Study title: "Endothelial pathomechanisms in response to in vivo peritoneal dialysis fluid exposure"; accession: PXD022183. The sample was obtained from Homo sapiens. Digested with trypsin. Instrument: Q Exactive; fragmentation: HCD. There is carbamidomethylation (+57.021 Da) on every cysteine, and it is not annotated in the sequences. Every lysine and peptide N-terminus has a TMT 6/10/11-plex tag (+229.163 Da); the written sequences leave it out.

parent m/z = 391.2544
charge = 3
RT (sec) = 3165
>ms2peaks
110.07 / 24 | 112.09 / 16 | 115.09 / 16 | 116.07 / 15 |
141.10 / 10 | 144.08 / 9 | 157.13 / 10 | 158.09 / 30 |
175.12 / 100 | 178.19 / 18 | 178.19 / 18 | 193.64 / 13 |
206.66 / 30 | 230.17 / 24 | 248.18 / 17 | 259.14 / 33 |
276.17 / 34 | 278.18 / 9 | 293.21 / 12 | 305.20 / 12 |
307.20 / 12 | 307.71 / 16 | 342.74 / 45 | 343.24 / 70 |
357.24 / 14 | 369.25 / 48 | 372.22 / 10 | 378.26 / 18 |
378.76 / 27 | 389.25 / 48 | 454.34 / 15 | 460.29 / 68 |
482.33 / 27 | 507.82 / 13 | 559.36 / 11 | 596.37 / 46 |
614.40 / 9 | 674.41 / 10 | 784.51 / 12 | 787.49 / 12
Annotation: 175.12 (y1); 276.17 (y2); 389.25 (y3); 460.29 (y4); 559.36 (y5); 193.64 (b1++); 307.20 (b3++); 158.09 (y1-NH3); 259.14 (y2-NH3); 372.22 (y3-NH3); 482.33 (b2-NH3); 596.37 (b3-NH3); 112.09 (Imm-R-NH3); 230.17 (whole tag)
Proposed peptide: RLNVALTR (95%); alternatively RLNVAITR (5%)
Mods: only the fixed ones | Molecular formula: C48[13C]4H95N16[15N]O13 | Precursor error: +1.2 ppm | Explained intensity: 48% | Bonds covered: 6 of 7 | Observed mass: 1170.741 Da | Order not shown by the fragments: L2-N3